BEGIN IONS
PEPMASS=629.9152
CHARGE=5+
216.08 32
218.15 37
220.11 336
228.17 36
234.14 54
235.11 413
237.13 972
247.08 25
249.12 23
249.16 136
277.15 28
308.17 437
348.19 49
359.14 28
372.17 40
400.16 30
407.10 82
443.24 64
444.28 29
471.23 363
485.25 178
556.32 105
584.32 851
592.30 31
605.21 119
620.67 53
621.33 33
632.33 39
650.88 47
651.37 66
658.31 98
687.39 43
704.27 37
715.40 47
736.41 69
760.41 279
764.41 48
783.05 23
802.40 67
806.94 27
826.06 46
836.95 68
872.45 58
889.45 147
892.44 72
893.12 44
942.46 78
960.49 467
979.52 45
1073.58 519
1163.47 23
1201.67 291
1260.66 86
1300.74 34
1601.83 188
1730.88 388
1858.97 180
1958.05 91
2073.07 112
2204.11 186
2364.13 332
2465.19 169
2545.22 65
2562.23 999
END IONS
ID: VHAYLPTC(+57.02)MDVKEGDEVKIAEC(+57.02)RPLSK
Estimated confidence: near certain
PTMs: carbamidomethylation on C8 and carbamidomethylation on C22; Chemical formula: C135H221N37O43S3; Theoretical neutral mass: 3144.5406 Da; Precursor error: -0.3 ppm; Matched intensity: 85%; Backbone bonds with an ion: 21 of 26; Protein match: Small ribosomal subunit protein uS17 (rps17p, A0A060HH64); Protein's organism: Nitrososphaera viennensis; Precursor neutral mass: 3144.540 Da; Order taken from the database: V1-H2, G14-D15, C22-R23, P24-L25, S26-K27
Assigned peaks:
  228.17 VK internal
  234.14 y2
  235.11 AY internal
  237.13 b2
  247.08 MD internal
  308.17 b3
  348.19 AYL internal
  359.14 PTC(+57.02) internal
  372.17 HAY internal
  407.10 C(+57.02)MD internal
  443.24 a4
  444.28 y4
  471.23 b4
  485.25 HAYL internal
  556.32 a5
  584.32 b5
  605.21 PTC(+57.02)MD internal
  650.88 y11^2+
  704.27 PTC(+57.02)MDV internal
  715.40 y12^2+
  760.41 y6
  764.41 b7-H2O
  889.45 y7
  892.44 y23^3+
  942.46 b8
  960.49 y8
  979.52 y17^2+
  1073.58 y9
  1201.67 y10
  1300.74 y11
  1601.83 y14
  1730.88 y15
  1858.97 y16
  1958.05 y17
  2073.07 y18
  2204.11 y19
  2364.13 y20
  2465.19 y21
  2545.22 y22-NH3
  2562.23 y22

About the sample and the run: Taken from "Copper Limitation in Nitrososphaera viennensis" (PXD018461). organism=Nitrososphaera viennensis EN76. Sample details: strain: EN76; material: cells; treatment: copper limitation (TETA chelator); time: 13 days; extract: TRIzol protein extract. Cleavage enzyme: trypsin. Instrument | Q Exactive Plus. Fragment m/z values are singly charged equivalents where a charge could be assigned, and as recorded otherwise.